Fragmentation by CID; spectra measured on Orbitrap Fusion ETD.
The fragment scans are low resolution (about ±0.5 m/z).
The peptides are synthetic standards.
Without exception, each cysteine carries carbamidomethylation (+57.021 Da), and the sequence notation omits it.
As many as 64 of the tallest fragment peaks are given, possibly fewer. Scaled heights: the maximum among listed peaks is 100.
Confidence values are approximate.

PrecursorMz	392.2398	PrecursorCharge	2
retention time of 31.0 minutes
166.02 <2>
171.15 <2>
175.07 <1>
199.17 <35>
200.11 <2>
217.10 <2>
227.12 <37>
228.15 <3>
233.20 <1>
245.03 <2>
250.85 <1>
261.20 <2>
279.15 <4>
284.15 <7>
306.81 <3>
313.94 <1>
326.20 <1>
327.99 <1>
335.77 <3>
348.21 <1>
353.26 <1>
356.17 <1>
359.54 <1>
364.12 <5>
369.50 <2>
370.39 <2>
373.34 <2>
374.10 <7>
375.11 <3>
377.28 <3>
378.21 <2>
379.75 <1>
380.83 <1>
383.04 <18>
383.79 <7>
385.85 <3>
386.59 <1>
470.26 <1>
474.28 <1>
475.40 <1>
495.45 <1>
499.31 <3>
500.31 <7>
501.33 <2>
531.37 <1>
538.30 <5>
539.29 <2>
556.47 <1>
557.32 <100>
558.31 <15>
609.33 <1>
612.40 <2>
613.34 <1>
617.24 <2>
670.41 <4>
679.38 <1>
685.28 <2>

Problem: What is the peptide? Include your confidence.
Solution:
#1 LLGPLDR (95%)

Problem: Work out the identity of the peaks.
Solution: 500.31 y4, 557.32 y5 +G, 279.15 y5 2+, 670.41 y6 +L, 335.77 y6 2+, 227.12 b2 +LL, 284.15 b3 +G, 199.17 a2, 383.04 prec-H2O 2+, 501.33 y4 iso1, 558.31 y5 iso1